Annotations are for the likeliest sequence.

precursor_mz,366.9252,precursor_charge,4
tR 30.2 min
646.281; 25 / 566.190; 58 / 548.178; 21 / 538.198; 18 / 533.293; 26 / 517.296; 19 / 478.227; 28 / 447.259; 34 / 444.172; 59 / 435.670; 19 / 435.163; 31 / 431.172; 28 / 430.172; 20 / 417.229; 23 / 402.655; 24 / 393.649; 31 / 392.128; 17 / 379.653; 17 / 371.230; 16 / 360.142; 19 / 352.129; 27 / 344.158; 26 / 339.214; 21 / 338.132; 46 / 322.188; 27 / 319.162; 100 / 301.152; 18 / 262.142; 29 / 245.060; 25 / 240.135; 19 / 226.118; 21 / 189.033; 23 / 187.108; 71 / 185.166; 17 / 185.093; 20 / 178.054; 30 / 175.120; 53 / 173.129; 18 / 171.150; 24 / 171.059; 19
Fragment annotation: [(262.142, "y2 +DK"), (319.162, "y3 +G"), (447.259, "y4 +K"), (245.060, "b2 +M[+15.9949]D[-18.0106]"), (392.128, "b3 +F"), (566.190, "b5 +SS"), (352.129, "b6²⁺ +H"), (402.655, "b7²⁺ +T"), (301.152, "y3-H2O"), (548.178, "b5-H2O"), (393.649, "b7-H2O²⁺"), (444.172, "b8-H2O²⁺"), (538.198, "a5")]
Putative IDs:
- M[+15.9949]D[-18.0106]FSSHTTLKGDK	75%

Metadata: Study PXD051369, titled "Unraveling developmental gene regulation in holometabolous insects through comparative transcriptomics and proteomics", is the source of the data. The sample originates from Bombyx mori. Sample details: material: whole animal; time: egg, freshly laid (white); stage: egg. The peptides come from proteins digested with trypsin. Fragmentation was carried out by HCD, with Orbitrap Exploris 480 as the instrument.